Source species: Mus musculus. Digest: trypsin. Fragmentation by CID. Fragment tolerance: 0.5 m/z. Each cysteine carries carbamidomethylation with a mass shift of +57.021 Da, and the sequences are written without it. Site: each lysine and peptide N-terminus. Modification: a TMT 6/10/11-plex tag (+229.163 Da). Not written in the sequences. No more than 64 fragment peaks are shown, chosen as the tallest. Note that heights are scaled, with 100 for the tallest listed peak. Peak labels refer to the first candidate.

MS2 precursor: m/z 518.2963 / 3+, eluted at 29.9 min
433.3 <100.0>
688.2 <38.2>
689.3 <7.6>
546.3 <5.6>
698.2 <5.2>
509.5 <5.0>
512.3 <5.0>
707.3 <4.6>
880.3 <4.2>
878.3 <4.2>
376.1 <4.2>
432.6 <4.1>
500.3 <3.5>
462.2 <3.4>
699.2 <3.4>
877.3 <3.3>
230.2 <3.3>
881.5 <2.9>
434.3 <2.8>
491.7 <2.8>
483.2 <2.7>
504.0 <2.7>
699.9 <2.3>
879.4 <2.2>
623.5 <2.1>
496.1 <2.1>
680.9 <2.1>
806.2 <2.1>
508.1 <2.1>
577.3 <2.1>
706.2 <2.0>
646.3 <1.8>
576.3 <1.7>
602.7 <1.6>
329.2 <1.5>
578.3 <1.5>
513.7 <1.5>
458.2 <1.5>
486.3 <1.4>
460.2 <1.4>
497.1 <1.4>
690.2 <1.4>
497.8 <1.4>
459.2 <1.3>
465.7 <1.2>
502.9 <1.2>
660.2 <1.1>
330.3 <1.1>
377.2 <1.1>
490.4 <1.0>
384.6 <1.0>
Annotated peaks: 433.3 (b3++), 462.2 (y4+), 546.3 (b5++), 688.2 (y6+), 689.3 (y6+ M+1)
Top hit: KYDPELSSR
Probability: 95%
PTMs: only the fixed ones
Molecular formula: C63[13C]8H115N15[15N]2O21
Precursor error: +0.5 ppm
Intensity explained: 58%
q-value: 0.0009
Protein match: Unconventional myosin-IXa (Myo9a, Q8C170)
Location: 2053-2061
Observed mass: 1551.867 Da